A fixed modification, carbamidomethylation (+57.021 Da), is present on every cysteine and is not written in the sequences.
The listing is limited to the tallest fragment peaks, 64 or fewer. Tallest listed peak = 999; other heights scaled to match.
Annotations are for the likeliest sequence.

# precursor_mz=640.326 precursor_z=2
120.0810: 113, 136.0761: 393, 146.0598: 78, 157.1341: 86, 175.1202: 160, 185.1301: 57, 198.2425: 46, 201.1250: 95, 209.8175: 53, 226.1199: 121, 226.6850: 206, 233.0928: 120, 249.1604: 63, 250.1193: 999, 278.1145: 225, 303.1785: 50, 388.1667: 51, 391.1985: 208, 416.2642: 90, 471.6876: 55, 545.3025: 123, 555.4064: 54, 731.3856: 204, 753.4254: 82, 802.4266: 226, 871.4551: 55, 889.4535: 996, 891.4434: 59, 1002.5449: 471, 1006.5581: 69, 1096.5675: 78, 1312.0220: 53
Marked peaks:
imm. Y	136.0761
y1	175.1202
int. IS	201.1250
a2	250.1193
b2	278.1145
y2	303.1785
b3	391.1985
y3	416.2642
y4	545.3025
y5	731.3856
y6	802.4266
y7-H2O	871.4551
y7	889.4535
y8	1002.5449
Possible identities:
  NYISAWELQR - 99%
Formula: C58H86N16O17
Monoisotopic mass: 1278.6357 Da
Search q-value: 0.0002
From protein: WD repeat-containing protein 18 (WDR18, Q9BV38)
Measured neutral mass: 1278.637 Da

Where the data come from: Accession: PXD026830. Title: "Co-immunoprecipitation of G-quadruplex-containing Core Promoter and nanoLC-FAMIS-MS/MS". Source species: Homo sapiens. Experimental condition: strain: HEK293T; material: nuclear extract; extract: pull-down with biotinylated G4-containing core promoter DNA; treatment: TMPyP4; dose: 20 µM. For digestion, trypsin was used. Spectra were recorded on Orbitrap Exploris 480 using HCD fragmentation.